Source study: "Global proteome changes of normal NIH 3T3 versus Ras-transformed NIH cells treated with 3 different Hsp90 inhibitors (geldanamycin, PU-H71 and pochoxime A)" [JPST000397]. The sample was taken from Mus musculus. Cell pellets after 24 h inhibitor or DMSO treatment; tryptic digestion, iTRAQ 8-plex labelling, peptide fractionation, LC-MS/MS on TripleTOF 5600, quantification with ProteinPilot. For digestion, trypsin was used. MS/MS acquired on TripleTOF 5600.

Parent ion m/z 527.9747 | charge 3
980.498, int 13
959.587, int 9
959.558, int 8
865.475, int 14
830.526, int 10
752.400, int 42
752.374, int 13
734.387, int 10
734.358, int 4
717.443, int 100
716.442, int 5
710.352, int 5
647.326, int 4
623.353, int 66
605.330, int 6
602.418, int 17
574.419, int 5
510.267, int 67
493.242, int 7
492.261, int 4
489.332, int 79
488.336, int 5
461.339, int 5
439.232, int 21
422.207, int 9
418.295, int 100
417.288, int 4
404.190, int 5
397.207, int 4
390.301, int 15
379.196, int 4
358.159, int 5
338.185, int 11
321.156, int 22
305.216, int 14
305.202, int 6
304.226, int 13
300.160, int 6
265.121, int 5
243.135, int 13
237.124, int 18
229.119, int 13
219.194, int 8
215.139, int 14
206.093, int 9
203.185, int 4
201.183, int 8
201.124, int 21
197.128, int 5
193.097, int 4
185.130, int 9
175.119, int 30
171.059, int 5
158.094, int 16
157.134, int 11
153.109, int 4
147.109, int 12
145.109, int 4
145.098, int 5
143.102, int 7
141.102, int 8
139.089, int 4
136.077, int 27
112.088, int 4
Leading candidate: (itraq8)-LALDLEIATYR (0.95)
Theoretical neutral mass: 1580.9081 Da | Explained intensity: 79% | Backbone bonds with an ion: 10 of 10 | Precursor neutral mass: 1580.902 Da
Peak annotations:
980.498, int 13 y8
959.587, int 9 ?
959.558, int 8 b6
865.475, int 14 y7
830.526, int 10 b5
752.400, int 42 y6
752.374, int 13 ?
734.387, int 10 y6-H2O
734.358, int 4 ?
717.443, int 100 b4
716.442, int 5 ?
710.352, int 5 ?
647.326, int 4 ?
623.353, int 66 y5
605.330, int 6 y5-H2O
602.418, int 17 b3
574.419, int 5 a3
510.267, int 67 y4
493.242, int 7 y4-NH3
492.261, int 4 y4-H2O
489.332, int 79 b2
488.336, int 5 ?
461.339, int 5 a2
439.232, int 21 y3
422.207, int 9 y3-NH3
418.295, int 100 b1
417.288, int 4 ?
404.190, int 5 ?
397.207, int 4 ?
390.301, int 15 a1
379.196, int 4 ?
358.159, int 5 int. DLE
338.185, int 11 y2
321.156, int 22 y2-NH3
305.216, int 14 ?
305.202, int 6 ?
304.226, int 13 ?
300.160, int 6 ?
265.121, int 5 ?
243.135, int 13 int. LE
237.124, int 18 ?
229.119, int 13 int. LD
219.194, int 8 ?
215.139, int 14 int. LE-CO
206.093, int 9 ?
203.185, int 4 ?
201.183, int 8 ?
201.124, int 21 int. LD-CO
197.128, int 5 ?
193.097, int 4 ?
185.130, int 9 int. AL
175.119, int 30 y1
171.059, int 5 ?
158.094, int 16 y1-NH3
157.134, int 11 int. AL-CO
153.109, int 4 ?
147.109, int 12 ?
145.109, int 4 ?
145.098, int 5 ?
143.102, int 7 ?
141.102, int 8 ?
139.089, int 4 ?
136.077, int 27 immonium Y
112.088, int 4 immonium R-NH3